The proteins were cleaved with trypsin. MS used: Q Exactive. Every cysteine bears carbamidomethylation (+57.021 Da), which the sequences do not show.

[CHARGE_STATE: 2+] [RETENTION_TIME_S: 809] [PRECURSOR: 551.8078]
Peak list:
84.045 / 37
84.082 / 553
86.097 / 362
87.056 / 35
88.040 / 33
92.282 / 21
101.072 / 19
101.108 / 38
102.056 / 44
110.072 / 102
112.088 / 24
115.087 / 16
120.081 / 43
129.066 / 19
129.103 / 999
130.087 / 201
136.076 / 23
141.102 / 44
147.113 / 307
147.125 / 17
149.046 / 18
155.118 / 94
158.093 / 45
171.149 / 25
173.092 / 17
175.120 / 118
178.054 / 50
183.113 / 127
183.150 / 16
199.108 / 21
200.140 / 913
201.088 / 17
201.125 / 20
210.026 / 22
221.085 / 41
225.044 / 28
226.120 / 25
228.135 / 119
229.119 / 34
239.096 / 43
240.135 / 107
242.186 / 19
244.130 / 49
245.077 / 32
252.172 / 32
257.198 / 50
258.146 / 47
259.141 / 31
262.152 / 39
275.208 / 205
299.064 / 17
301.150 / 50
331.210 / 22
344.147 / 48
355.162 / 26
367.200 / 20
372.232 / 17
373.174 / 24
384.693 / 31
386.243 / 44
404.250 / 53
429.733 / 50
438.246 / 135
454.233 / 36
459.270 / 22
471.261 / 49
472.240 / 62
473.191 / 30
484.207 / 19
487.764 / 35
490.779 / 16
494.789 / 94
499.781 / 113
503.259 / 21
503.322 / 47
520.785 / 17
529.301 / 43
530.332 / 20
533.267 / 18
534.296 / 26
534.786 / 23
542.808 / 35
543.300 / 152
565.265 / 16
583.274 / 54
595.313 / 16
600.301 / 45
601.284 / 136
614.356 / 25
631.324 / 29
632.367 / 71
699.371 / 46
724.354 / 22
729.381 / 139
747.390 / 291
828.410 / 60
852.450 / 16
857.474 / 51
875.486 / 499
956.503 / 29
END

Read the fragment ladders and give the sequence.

The uncharged mass of the precursor at m/z 551.8078 (2+) is 1101.601 Da.

y-ion ladder, read starting at the C-terminus, from H2O plus a proton (19.018):
y1 147.113: +128.095 = K
y2 275.208: +128.095 = K
y3 404.250: +129.042 = E
y4 503.322: +99.072 = V
y5 632.367: +129.045 = E
y6 747.390: +115.023 = D
y7 875.486: +128.096 = K
Beyond the last y ion, up to the whole peptide (MH+): 227.12 = possibly A + R, or L/I + N, or Q + V

Reading the b ions from the N-terminus, with a proton (1.007) as the start:
b2 228.135: +227.128 = possibly A + R, or L/I + N, or Q + V
b4 471.261: +243.126 = possibly D + K, or R + S
b5 600.301: +129.040 = E
b6 699.371: +99.070 = V
b7 828.410: +129.039 = E
b8 956.503: +128.093 = K
From the last b ion to the whole peptide (MH+, less water): 128.09 = K

Partial sequence: [227.128 Da]KDEVEKK.

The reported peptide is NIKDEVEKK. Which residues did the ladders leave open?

- NI: calculated 227.127, observed 227.128
Calculated mass 1101.603 Da; observed 1101.601 Da.

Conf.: near certain
Peak labels: y1-H2O = 129.103, a2 = 200.140, Imm-K-NH3 = 84.082, y7 = 875.486, Imm-L/I = 86.097, y1 = 147.113, y6 = 747.390, y2 = 275.208, y1-NH3 = 130.087, parent-NH3(2+) = 543.300, y6-H2O = 729.381, y7(2+) = 438.246, b2 = 228.135, internal EK-H2O = 240.135, y8(2+) = 494.789, y5 = 632.367, internal KDEV = 472.240, b7 = 828.410, b5-NH3 = 583.274, y3 = 404.250, y7-H2O = 857.474, y7-NH3(2+) = 429.733, y2-H2O = 257.198, internal KD = 244.130, b4 = 471.261, internal DEV = 344.147, y4 = 503.322, internal EK = 258.146, b6 = 699.371, b5 = 600.301, y3-H2O = 386.243, Imm-E = 102.056, Imm-K = 101.108, Imm-E-H2O = 84.045, b4-NH3 = 454.233, a1 = 87.056, parent-H2O(2+) = 542.808, internal EV = 229.119, Imm-D = 88.040, internal DE = 245.077, internal DEVE = 473.191, b8 = 956.503, internal KDE-H2O = 355.162, y5-H2O = 614.356, internal KDE = 373.174, internal EV-CO = 201.125, internal IK = 242.186